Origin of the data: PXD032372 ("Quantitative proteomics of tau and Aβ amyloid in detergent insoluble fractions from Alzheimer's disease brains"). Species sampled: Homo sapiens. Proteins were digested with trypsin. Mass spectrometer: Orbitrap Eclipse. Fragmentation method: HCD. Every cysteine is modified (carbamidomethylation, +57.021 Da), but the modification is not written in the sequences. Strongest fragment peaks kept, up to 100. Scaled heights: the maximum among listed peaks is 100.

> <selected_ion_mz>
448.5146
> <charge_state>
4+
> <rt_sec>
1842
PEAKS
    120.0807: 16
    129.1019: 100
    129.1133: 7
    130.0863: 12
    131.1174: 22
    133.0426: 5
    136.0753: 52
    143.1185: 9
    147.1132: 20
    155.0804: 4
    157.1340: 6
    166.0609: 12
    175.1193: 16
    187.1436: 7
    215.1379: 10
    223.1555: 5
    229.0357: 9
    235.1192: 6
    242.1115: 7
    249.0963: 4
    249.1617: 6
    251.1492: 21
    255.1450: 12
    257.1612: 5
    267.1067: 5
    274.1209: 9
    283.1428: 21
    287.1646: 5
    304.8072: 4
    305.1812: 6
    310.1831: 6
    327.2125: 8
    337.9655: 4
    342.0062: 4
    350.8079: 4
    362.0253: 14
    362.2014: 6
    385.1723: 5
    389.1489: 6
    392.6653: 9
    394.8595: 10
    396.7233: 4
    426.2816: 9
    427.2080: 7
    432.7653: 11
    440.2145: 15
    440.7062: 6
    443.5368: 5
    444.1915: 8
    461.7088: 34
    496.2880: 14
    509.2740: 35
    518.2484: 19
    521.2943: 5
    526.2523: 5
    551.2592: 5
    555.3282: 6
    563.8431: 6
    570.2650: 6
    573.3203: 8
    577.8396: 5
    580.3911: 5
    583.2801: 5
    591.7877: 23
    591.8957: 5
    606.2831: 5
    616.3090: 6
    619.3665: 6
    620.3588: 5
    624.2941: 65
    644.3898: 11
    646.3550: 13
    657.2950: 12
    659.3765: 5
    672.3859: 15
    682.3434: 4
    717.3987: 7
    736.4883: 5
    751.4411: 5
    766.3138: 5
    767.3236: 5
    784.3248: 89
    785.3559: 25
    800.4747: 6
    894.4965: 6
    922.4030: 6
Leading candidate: RGLVM(ox)VKPGSIKPHQK (confident, 99%)
Modified residues: oxidation on M5
Precursor error: -3.1 ppm
Matched intensity: 27%
Bond coverage: 9 of 15
From protein: Elongation factor Tu, mitochondrial (TUFM, P49411)
Residues: 339-354
Order not fixed by the main ion series: R1-L3, P8-S10, P13-Q15
Fragment matches: y1-H2O 129.10 | y4 509.27 | y1 147.11 | b6 672.39 | y9 2+ 496.29 | y4 2+ 255.15 | y1-NH3 130.09 | a6 644.39 | b4 426.28 | b3 327.21 | b5 573.32 | a1 129.11 | b3-NH3 310.18 | b7 800.47 | y5-NH3 620.36 | b5 2+ 287.16 | y2-H2O 257.16 | b10 2+ 521.29 | b11 2+ 577.84